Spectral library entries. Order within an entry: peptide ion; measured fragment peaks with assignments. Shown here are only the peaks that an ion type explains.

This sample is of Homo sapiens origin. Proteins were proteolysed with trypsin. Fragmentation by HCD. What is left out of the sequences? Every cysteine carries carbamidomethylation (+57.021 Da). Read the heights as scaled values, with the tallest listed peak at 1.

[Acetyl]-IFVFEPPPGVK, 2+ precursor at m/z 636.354
- 120.081 | 0.13 F immonium
- 128.107 | 0.31 a1
- 275.176 | 0.62 a2
- 303.171 | 0.66 b2
- 400.259 | 0.13 y4
- 402.238 | 0.21 b3
- 497.309 | 0.25 y5
- 594.362 | 1.00 y6
- 723.411 | 0.08 y7
- 870.479 | 0.31 y8
Conf.: 99%

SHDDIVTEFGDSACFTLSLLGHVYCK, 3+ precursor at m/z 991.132
- 120.081 | 0.69 F immonium
- 225.099 | 1.00 b2
- 307.145 | 0.27 y2
- 455.152 | 0.29 b4
- 470.208 | 0.32 y3
- 540.248 | 0.18 a5
- 568.239 | 0.73 b5
- 667.308 | 0.26 b6
- 763.364 | 0.67 y6
- 876.449 | 0.64 y7
- 897.398 | 0.23 b8
- 1076.560 | 0.59 y9
- 1437.762 | 0.22 y12
Conf.: 99%

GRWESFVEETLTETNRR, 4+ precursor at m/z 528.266
- 120.082 | 0.31 F immonium
- 159.092 | 0.02 W immonium
- 175.120 | 0.04 y1
- 201.124 | 0.03 internal-VE-CO
- 214.130 | 0.03 b2
- 229.120 | 0.03 internal-VE
- 231.101 | 0.03 internal-ET
- 388.705 | 0.15 y6 2+
- 445.248 | 0.04 y7 2+
- 495.774 | 0.26 y8 2+
- 546.319 | 0.03 y4
- 551.291 | 0.11 y9-H2O 2+
- 560.295 | 0.51 y9 2+
- 615.809 | 0.25 y10-H2O 2+
- 616.295 | 0.29 b5
- 624.817 | 1.00 y10 2+
- 674.352 | 0.46 y11 2+
- 735.360 | 0.16 a6
- 745.354 | 0.04 b6-H2O
- 747.889 | 0.04 y12 2+
- 748.391 | 0.05 y12 2+ isotope
- 759.379 | 0.06 y6-NH3
- 763.357 | 0.49 b6
- 862.424 | 0.04 b7
Conf.: 99%

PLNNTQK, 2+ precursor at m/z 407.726
- 129.103 | 0.24 y1-H2O
- 130.087 | 0.12 y1-NH3
- 147.114 | 0.14 y1
- 183.150 | 0.79 a2
- 211.146 | 0.21 b2
- 228.136 | 0.02 internal-LN
- 229.095 | 0.09 internal-NN
- 230.116 | 0.02 internal-TQ
- 257.162 | 0.06 y2-H2O
- 258.146 | 0.12 y2-NH3
- 275.172 | 0.10 y2
- 312.132 | 0.07 internal-NNT-H2O
- 325.190 | 0.09 b3
- 330.143 | 0.06 internal-NNT
- 342.177 | 0.01 internal-LNN
- 358.211 | 0.02 y3-H2O
- 359.197 | 0.02 y6 2+
- 376.222 | 0.11 y3
- 399.216 | 0.09 precursor-NH3 2+
- 411.239 | 0.01 a4
- 439.233 | 0.06 b4
- 443.226 | 0.01 internal-LNNT
- 473.239 | 0.04 y4-NH3
- 490.266 | 0.12 y4
- 522.272 | 0.07 b5-H2O
- 540.280 | 0.06 b5
- 586.295 | 0.05 y5-H2O
- 587.283 | 0.16 y5-NH3
- 604.309 | 1.00 y5
- 668.339 | 0.01 b6
- 699.389 | 0.03 y6-H2O
- 700.367 | 0.11 y6-NH3
- 717.393 | 0.84 y6
Conf.: 99%

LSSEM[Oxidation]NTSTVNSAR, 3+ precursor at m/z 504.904
- 189.087 | 0.03 internal-TS
- 201.123 | 0.24 b2
- 217.082 | 0.03 internal-SE
- 246.156 | 0.04 y2
- 259.074 | 0.03 internal-EM[Oxidation]-H2O
- 262.085 | 0.08 internal-M[Oxidation]N
- 277.084 | 0.03 internal-EM[Oxidation]
- 333.188 | 0.19 y3
- 363.131 | 0.04 internal-M[Oxidation]NT
- 364.116 | 0.03 internal-SEM[Oxidation]
- 399.188 | 0.02 b4-H2O
- 430.203 | 0.10 y4-NH3
- 447.231 | 1.00 y4
- 451.149 | 0.02 internal-SSEM[Oxidation]
- 529.269 | 0.07 y5-NH3
- 546.299 | 0.53 y5
- 564.230 | 0.06 b5
- 630.320 | 0.02 y6-NH3
- 647.346 | 0.80 y6
- 678.280 | 0.06 b6
- 734.379 | 0.64 y7
- 761.310 | 0.04 b7-H2O
- 779.328 | 0.03 b7
- 817.413 | 0.07 y8-H2O
- 835.429 | 0.04 y8
- 848.345 | 0.07 b8-H2O
Conf.: 99%